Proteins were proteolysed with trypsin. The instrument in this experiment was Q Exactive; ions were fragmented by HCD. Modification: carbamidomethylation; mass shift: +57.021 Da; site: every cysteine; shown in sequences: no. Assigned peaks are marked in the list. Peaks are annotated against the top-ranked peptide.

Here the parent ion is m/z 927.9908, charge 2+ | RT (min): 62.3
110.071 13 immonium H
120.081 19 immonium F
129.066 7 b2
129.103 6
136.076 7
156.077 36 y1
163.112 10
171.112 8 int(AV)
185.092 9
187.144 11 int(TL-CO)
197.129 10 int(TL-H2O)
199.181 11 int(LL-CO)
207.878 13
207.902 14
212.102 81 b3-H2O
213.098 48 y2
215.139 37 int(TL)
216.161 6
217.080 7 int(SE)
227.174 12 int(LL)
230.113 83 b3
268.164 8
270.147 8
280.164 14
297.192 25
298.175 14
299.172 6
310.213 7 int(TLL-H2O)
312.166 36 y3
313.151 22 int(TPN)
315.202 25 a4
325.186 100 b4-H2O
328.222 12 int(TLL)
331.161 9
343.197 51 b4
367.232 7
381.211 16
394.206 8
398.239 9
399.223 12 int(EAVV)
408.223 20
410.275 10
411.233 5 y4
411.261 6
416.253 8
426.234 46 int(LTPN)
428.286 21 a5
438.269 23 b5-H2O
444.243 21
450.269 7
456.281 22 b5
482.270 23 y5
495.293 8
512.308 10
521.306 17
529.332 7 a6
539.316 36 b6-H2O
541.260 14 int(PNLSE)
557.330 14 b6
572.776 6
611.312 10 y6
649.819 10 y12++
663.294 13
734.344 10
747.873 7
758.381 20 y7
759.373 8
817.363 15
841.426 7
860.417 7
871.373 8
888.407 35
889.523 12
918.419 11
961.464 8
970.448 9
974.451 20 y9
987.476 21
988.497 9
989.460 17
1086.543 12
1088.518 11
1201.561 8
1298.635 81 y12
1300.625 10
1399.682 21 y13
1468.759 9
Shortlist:
#1 GATLLTPNLSEFEAVVGH	0.90
Mods: none | Formula: C83H131N21O27 | Calculated monoisotopic mass: 1853.9523 Da | Bonds covered: 13 of 17 | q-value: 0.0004 | Neutral mass: 1853.967 Da | Termini: one end was not made by the enzyme